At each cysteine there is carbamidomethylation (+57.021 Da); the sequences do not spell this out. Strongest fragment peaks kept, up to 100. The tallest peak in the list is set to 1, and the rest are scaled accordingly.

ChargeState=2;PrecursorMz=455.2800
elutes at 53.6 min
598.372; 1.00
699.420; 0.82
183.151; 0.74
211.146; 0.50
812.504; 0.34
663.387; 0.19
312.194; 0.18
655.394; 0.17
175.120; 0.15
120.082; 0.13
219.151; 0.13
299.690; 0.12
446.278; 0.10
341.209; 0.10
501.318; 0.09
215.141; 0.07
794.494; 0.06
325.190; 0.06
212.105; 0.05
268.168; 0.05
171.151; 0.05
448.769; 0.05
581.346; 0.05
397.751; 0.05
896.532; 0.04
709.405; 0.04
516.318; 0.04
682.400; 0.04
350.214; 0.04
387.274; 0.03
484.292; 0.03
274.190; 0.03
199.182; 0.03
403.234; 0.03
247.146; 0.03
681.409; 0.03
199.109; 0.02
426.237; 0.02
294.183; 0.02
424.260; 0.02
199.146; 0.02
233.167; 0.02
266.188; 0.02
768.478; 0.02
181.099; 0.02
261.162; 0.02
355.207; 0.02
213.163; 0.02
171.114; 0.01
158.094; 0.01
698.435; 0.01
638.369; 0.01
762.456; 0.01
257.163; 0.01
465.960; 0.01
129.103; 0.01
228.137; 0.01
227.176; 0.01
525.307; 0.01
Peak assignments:
ion	m/z
y1+	175.12
y2+	274.19
y3+	387.27
y4+	501.32
y5+	598.37
y5++	299.69
y6+	699.42
y6++	350.21
y7+	812.50
b2+	211.15
b3+	312.19
y1-NH3+	158.09
y2-NH3+	257.16
y4-NH3+	484.29
y5-NH3+	581.35
y6-H2O+	681.41
y6-NH3+	682.40
y6-H2O++	341.21
y7-H2O+	794.49
y7-H2O++	397.75
b3-H2O+	294.18
a2+	183.15
parent-H2O++	446.28
internal-TP-CO	171.11
internal-TP-H2O	181.10
internal-TP	199.11
internal-PN	212.11
internal-IV	213.16
internal-LT	215.14
internal-NI	228.14
internal-PNI	325.19
internal-PNIV	424.26
internal-LTPN	426.24
Putative peptide: PLTPNIVR
Match confidence: strong, 90%
Other contenders: none found
Formula: C41H72N12O11
Mass error: +1.2 ppm
Bond coverage: 7 of 7
Organism: Homo sapiens
Measured neutral mass: 908.545 Da
Residues the ladder does not order: none

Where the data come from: In terms of species, the sample is from Homo sapiens. MS/MS fragmentation: HCD.